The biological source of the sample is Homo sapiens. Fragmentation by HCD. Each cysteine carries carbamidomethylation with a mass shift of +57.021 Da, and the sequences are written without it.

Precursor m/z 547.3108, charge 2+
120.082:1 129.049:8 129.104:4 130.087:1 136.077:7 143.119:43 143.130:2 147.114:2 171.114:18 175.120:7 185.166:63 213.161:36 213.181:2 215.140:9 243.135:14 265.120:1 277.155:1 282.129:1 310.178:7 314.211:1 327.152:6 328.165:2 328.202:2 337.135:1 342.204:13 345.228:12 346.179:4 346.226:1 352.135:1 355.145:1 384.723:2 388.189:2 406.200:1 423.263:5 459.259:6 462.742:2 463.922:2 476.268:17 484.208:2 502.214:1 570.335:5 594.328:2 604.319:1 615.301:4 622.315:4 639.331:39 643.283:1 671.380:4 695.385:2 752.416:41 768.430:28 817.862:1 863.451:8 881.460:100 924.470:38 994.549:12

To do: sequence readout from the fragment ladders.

The precursor's neutral mass is 1092.607 Da, given m/z 547.3108 and charge 2+.

Beginning at water plus a proton (19.018), read the y ions from the C-terminus:
y1 175.120: +156.102 = R
y3 345.228: +170.108 = a gap that may be A + V, or G + L/I (this step gives no order)
y4 476.268: +131.040 = M
y5 639.331: +163.063 = Y
y6 752.416: +113.085 = L/I
y7 881.460: +129.044 = E
y8 994.549: +113.089 = L/I
End of the y ladder to MH+: 99.07 = V

b ladder, read from the N-terminal end, beginning with a proton (1.007):
b2 213.161: +212.154 = a gap that may be L/I + V (this step gives no order)
b3 342.204: +129.043 = E

Reading, N- to C-terminus: VLELYM[170.108]R (unresolved stretches are given as masses). Each L may be isoleucine.

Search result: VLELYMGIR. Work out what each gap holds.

Gap 170.108 -> GI (170.106)
The peptide's calculated mass is 1092.600 Da.

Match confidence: confident
Ions assigned: 175.120 (y1 +R) | 345.228 (y3 +GI) | 476.268 (y4 +M) | 639.331 (y5 +Y) | 752.416 (y6 +L) | 881.460 (y7 +E) | 994.549 (y8 +L) | 213.161 (b2 +VL) | 342.204 (b3 +E) | 328.202 (y3-NH3) | 863.451 (y7-H2O) | 185.166 (a2) | 314.211 (a3) | 143.119 (int. GI-CO) | 171.114 (int. GI) | 215.140 (int. LE-CO) | 243.135 (int. LE) | 277.155 (int. LY) | 352.135 (int. YMG) | 388.189 (int. ELY-H2O) | 406.200 (int. ELY) | 136.077 (Y immonium)